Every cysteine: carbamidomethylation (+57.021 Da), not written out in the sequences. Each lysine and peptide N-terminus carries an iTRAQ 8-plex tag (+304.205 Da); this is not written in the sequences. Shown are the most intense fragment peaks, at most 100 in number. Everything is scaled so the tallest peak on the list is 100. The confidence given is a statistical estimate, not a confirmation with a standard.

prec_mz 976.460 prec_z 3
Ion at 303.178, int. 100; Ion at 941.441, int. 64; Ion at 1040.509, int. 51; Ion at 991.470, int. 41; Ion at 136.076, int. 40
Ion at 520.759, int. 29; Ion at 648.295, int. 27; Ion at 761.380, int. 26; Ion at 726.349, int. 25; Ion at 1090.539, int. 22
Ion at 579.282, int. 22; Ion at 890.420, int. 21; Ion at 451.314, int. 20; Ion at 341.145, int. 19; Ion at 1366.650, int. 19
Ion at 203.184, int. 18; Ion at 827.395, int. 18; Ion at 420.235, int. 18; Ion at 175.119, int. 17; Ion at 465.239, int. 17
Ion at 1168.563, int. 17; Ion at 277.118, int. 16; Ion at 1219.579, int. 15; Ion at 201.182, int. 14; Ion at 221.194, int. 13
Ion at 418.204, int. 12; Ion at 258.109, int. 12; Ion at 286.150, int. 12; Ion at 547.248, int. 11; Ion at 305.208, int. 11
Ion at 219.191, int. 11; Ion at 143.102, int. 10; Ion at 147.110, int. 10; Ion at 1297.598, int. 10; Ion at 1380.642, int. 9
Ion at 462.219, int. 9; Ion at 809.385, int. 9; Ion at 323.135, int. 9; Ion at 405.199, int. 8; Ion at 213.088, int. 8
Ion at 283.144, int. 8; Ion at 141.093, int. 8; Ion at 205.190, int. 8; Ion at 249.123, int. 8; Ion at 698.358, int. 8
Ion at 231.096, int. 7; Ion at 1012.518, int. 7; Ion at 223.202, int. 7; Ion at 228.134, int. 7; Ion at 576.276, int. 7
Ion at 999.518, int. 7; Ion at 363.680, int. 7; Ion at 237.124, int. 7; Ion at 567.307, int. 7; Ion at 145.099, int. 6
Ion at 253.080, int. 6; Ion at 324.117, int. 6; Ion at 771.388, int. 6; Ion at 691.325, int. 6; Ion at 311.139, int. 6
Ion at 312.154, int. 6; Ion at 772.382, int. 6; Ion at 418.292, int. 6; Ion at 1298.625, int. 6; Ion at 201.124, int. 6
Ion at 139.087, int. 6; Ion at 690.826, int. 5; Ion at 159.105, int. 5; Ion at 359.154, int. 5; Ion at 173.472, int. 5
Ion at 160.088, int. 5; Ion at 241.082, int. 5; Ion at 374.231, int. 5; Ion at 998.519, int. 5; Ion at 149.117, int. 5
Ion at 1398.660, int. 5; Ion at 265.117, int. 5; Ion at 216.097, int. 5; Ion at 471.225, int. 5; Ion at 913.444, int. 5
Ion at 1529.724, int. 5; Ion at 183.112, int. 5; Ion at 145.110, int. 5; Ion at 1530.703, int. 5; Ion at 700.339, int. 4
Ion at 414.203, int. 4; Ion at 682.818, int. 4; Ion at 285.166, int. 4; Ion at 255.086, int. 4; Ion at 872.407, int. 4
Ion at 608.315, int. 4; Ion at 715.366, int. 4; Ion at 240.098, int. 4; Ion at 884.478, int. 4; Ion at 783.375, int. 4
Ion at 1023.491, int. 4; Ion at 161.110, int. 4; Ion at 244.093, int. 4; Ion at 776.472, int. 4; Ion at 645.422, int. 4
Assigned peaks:
- 175.119: y1+
- 303.178: y2+
- 418.204: y3+
- 547.248: y4+
- 648.295: y5+
- 761.380: y6+
- 890.420: y7+
- 991.470: y8+
- 1090.539: y9+
- 1219.579: y10+
- 1366.650: y11+
- 1529.724: y12+
- 465.239: b1+
- 579.282: b2+
- 726.349: b3+
- 827.395: b4+
- 941.441: b5+
- 1040.509: b6+
- 1168.563: b7+
- 1297.598: b8+
- 1398.660: b9+
- 285.166: y2-H2O+
- 286.150: y2-NH3+
- 265.117: y4-H2O++
- 872.407: y7-H2O+
- 809.385: b4-H2O+
- 1023.491: b6-NH3+
- 1380.642: b9-H2O+
- 698.358: a3+
- 913.444: a5+
- 1012.518: a6+
- 183.112: VT-H2O internal
- 201.124: VT internal
- 213.088: ET-H2O internal
- 216.097: TN internal
- 228.134: VQ internal
- 231.096: ET internal
- 240.098: QE-H2O internal
- 244.093: DQ internal
- 249.123: FT internal
- 258.109: QE internal
- 277.118: FE internal
- 283.144: YF-CO internal
- 311.139: YF internal
- 341.145: QET-H2O internal
- 359.154: QET internal
- 136.076: imm Y
Candidates, best first:
* CNFTNVQETYFEVTELTEDQR 99%
PTMs: only the fixed ones
Chemical formula: C119[13C]7H191N32[15N]O45S
Share of listed intensity explained: 66%
Backbone bonds with an ion: 20 of 20
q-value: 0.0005
Precursor neutral mass: 2926.358 Da
Order taken from the database: none

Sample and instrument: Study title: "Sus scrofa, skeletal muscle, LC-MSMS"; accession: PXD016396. Sample origin: Sus scrofa domesticus. Experimental condition: run type: fraction series; strain: Duroc x Landrace x Large White crossbred; material: longissimus dorsi skeletal muscle; multiplexed diets: control (1.31% lysine), lysine deficiency (0.83% lysine), lysine rescue, pooled reference; fraction: 10. Proteins were subjected to digestion with trypsin. Recorded with HCD fragmentation (instrument: Orbitrap Fusion).